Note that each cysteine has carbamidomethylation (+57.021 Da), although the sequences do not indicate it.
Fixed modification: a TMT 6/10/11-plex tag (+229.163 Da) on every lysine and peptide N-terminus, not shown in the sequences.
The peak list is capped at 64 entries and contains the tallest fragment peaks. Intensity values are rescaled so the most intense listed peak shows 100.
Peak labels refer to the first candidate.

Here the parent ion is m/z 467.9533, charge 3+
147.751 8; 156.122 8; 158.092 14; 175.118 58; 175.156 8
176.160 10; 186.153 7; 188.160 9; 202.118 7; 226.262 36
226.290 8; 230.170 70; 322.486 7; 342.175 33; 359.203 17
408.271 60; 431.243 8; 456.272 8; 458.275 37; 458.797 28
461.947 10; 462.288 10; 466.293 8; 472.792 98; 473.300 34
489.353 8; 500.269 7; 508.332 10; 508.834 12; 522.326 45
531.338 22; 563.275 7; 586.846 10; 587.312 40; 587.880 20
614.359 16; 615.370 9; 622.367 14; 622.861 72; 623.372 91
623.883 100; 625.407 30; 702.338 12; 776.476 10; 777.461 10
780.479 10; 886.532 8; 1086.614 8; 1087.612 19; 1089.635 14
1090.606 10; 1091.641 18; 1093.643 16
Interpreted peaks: 472.792 = b4++, 230.170 = tag ion, 408.271 = b3++, 175.118 = y1, 522.326 = b5++, 587.312 = y5, 458.275 = y4, 342.175 = y3-NH3, 359.203 = y3, 158.092 = y1-NH3, 702.338 = y6, 461.947 = precursor-H2O+++
Candidate peptides:
  KIDEVPSR (prob. 0.99)
Mods: only the fixed ones
Theoretical neutral mass: 1400.8393 Da
Mass error: -0.9 ppm
Intensity explained: 40%
Backbone bonds with an ion: 5 of 7
Source protein: Coiled-coil domain-containing protein 93 (CCDC93, Q567U6)
Protein positions: 484-491
Taxon: Homo sapiens
Order not fixed by the main ion series: K1-I2, P6-S7

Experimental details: Species of origin: Homo sapiens. Sample details: strain: SaOS-2; material: osteosarcoma cells; tmt mix: MST4 overexpression and empty vector control, three replicates each. Protease for the digest: trypsin. The spectra come from Orbitrap Fusion, and fragmentation was by HCD.